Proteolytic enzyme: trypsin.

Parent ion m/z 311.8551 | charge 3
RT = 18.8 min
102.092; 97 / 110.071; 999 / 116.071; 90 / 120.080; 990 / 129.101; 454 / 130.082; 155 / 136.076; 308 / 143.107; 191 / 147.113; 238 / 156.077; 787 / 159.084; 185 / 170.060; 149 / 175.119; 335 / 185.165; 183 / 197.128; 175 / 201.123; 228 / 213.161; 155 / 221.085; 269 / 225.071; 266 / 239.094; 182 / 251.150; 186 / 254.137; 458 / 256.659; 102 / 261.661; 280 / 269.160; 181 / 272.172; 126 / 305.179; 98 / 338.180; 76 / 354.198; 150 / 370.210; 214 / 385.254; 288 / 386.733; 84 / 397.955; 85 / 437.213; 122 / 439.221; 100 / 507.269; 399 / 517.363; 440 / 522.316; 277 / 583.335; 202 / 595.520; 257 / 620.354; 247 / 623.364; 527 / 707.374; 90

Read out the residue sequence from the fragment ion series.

Taking the precursor at m/z 311.8551 with its charge of 3+, we get a neutral mass of 932.543 Da.

The y series goes from the C-terminus, and its starting value is water plus a proton (19.018):
y1 156.077: +137.059 = H
y2 269.160: +113.083 = L/I
y3 370.210: +101.050 = T
y4 507.269: +137.059 = H
y5 620.354: +113.085 = L/I
y6 707.374: +87.020 = S
Interval from the last y ion to the full peptide (MH+): 226.18 = a mass that would fit L/I + L/I

Combined: <226.18>SLHTLH. These steps give only the mass of each gap. Leu and Ile weigh the same, so both are written L.

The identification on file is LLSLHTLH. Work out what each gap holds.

Gap 226.18 -> LL (226.168)
Peptide mass: 932.544 Da (calculated).

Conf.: very high, 99%
Interpreted peaks:
110.071: Imm-H
156.077: y1
251.150: y2-H2O
254.137: y4++
269.160: y2
354.198: y6++
370.210: y3
507.269: y4
620.354: y5
707.374: y6